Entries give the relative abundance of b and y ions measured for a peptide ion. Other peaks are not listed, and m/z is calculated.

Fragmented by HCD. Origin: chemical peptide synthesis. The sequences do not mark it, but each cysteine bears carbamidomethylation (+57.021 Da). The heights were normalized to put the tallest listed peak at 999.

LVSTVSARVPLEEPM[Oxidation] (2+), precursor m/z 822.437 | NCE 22
263.106=999 <y2>
1381.769=400 <b13>
731.328=240 <y6>
913.547=240 <b9>
1144.567=110 <y10>
1252.726=110 <b12>
166.053=80 <y1>
392.149=80 <y3>
1123.683=60 <b11>
213.160=50 <b2>
814.478=50 <b8>
830.396=40 <y7>
500.308=30 <b5>
521.191=30 <y4>
691.388=30 <b13^2+>
739.914=30 <b14^2+>
986.498=30 <y8>
1057.535=30 <y9>
1431.715=30 <y13>
401.239=20 <b4>
716.361=20 <y13^2+>
1243.635=20 <y11>

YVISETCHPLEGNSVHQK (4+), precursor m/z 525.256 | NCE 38
1108.575=999 <y10>
263.139=689 <b2>
412.230=689 <y3>
861.897=390 <y15^2+>
769.395=320 <y7>
275.171=240 <y2>
898.438=210 <y8>
623.320=200 <y11^2+>
753.860=200 <y13^2+>
1011.522=160 <y9>
554.791=110 <y10^2+>
598.331=110 <y5>
147.113=90 <y1>
818.381=80 <y14^2+>
703.336=70 <y12^2+>
1245.633=70 <y11>
712.374=30 <y6>
385.201=20 <y7^2+>
299.669=10 <y5^2+>

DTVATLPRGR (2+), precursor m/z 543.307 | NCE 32
485.793=999 <y9^2+>
770.463=180 <y7>
435.269=170 <y8^2+>
485.294=170 <y4>
217.082=160 <b2>
699.426=130 <y6>
316.150=110 <b3>
385.735=90 <y7^2+>
387.187=60 <b4>
598.378=60 <y5>
175.119=50 <y1>
232.140=50 <y2>
350.217=50 <y6^2+>
488.235=40 <b5>
299.693=30 <y5^2+>
869.532=30 <y8>
911.495=20 <b9>
854.473=10 <b8>

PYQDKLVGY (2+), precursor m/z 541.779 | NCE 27
822.436=999 <y7>
239.103=759 <y2>
985.499=659 <y8>
261.123=609 <b2>
182.081=549 <y1>
844.456=509 <b7>
745.388=390 <b6>
422.732=370 <b7^2+>
694.377=340 <y6>
632.304=220 <b5>
901.478=220 <b8>
389.182=210 <b3>
504.209=160 <b4>
451.243=150 <b8^2+>
338.171=140 <y3>
579.350=140 <y5>
493.253=100 <y8^2+>
373.198=90 <b6^2+>